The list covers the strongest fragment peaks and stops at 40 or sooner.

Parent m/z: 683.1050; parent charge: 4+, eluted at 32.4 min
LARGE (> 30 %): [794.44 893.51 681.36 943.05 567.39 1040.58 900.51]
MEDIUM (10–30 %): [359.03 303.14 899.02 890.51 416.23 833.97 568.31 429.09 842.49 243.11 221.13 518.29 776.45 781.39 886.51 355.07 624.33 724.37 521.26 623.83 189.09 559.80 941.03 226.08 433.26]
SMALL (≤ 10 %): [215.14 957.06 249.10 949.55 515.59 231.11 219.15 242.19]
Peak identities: internal-IT (215.14); internal-LK (242.19); internal-QN (243.11); y2 (249.10); b11(3+) (416.23); internal-LYR (433.26); y4 (518.29); b14(3+) (521.26); b10(2+) (559.80); b11(2+) (623.83); b11(2+) iso1 (624.33); y5 (681.36); b13(2+) (724.37); b14(2+) (781.39); y6 (794.44); y7 (893.51); y8 (1040.58)
Putative peptide: AALKKYNSQNQSNNQFVLYRITE
Match confidence: 90%
PTMs: none | Elemental formula: C120H189N35O38 | Monoisotopic mass: 2728.3933 Da | Matched intensity: 51% | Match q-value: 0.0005 | Species: Homo sapiens | Measured neutral mass: 2728.391 Da | Order not shown by the fragments: A1-N10, S12-N13, R20-I21, T22-E23

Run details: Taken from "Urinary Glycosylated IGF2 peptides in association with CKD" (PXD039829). organism=Homo sapiens. The sample: material: urine; method: CE-MS/MS, Orbitrap Velos, positive mode, HCD. The workflow contained no protease digestion step.